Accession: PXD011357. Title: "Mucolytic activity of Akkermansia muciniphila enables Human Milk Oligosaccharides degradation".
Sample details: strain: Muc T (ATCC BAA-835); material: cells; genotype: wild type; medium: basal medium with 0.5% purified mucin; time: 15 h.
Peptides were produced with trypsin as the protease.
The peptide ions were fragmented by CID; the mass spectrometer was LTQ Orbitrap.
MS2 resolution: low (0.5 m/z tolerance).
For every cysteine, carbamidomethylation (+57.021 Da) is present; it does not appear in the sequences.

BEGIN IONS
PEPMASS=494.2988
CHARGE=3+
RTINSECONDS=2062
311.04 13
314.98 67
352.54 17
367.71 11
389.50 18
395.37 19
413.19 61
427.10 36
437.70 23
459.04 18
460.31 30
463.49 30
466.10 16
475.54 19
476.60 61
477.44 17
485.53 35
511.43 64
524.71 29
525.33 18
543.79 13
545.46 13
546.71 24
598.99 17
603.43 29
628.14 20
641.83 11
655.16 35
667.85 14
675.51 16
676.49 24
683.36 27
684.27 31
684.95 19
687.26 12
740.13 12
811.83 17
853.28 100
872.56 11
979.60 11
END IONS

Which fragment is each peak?
y6^2 (314.98), b7^2 (427.10), y4 (460.31), b9^2 (511.43), b10^2 (546.71), b11^2 (603.43), y6 (628.14), b7 (853.28)

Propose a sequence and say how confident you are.
VLRIEELPAAITR (95%)

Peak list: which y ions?
y4 and y6.